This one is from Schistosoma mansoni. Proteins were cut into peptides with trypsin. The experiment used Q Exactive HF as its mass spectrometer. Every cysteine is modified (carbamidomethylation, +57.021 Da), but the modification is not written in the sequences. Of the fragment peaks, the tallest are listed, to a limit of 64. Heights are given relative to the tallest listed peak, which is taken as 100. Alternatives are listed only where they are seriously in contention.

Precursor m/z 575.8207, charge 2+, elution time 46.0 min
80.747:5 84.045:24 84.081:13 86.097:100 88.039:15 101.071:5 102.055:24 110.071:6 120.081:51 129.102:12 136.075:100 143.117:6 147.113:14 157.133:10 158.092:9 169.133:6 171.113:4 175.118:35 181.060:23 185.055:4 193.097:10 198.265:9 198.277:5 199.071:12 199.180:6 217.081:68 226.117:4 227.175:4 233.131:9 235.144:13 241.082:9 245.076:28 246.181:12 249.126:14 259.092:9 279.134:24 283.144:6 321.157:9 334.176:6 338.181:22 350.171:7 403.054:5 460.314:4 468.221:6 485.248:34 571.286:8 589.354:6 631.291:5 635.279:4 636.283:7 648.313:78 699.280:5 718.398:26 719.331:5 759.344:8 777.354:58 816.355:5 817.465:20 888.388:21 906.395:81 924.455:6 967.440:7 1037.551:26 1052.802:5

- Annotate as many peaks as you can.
  147.113 y1+ | 246.181 y2+ | 460.314 y4+ | 589.354 y5+ | 718.398 y6+ | 817.465 y7+ | 1037.551 y9+ | 171.113 b2+ | 334.176 b3+ | 129.102 y1-H2O+ | 143.117 a2+ | 84.045 imm E-H2O | 84.081 imm K-NH3 | 86.097 imm L/I | 102.055 imm E | 136.075 imm Y

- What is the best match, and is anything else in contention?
  1. LGYVEETIVK (99%)

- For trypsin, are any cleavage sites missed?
  The peptide contains none.

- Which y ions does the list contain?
  y1, y2, y4, y5, y6, y7 and y9.